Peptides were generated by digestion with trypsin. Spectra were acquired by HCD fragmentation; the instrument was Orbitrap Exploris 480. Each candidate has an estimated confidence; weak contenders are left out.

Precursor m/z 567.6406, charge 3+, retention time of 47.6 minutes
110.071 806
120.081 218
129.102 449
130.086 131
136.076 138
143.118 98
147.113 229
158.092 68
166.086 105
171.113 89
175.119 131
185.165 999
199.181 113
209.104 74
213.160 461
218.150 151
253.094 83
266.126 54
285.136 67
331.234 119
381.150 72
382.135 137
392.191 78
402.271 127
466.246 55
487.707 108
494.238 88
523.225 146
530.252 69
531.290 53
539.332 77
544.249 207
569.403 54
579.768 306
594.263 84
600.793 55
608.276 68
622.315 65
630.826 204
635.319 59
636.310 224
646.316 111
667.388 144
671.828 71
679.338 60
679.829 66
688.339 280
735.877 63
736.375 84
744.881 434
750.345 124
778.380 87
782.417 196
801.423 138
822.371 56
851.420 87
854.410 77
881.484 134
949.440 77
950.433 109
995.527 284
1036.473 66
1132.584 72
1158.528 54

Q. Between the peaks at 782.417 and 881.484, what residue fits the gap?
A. For a gap of 99.067, the match is valine (V), with residue mass 99.068.

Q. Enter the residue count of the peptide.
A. 17 amino acid residues.

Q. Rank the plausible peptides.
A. {"VLIDGAHNVDGAHALAK": "near certain, 99%"}

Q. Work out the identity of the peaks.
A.
  147.11 y1 +K
  218.15 y2 +A
  331.23 y3 +L
  402.27 y4 +A
  539.33 y5 +H
  667.39 y7 +GA
  782.42 y8 +D
  881.48 y9 +V
  995.53 y10 +N
  1132.58 y11 +H
  630.83 y13²⁺ +GA
  688.34 y14²⁺ +D
  744.88 y15²⁺ +I
  801.42 y16²⁺ +L
  213.16 b2 +VL
  129.10 y1-H2O
  130.09 y1-NH3
  622.32 y13-NH3²⁺
  679.34 y14-H2O²⁺
  679.83 y14-NH3²⁺
  735.88 y15-H2O²⁺
  736.38 y15-NH3²⁺
  185.17 a2
  209.10 int AH
  266.13 int GAH
  381.15 int DGAH
  110.07 immonium H

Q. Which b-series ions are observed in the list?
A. b2.

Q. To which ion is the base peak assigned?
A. m/z 185.165 corresponds to a2, i.e. the first 2 residues (VL), charge 1+, minus CO.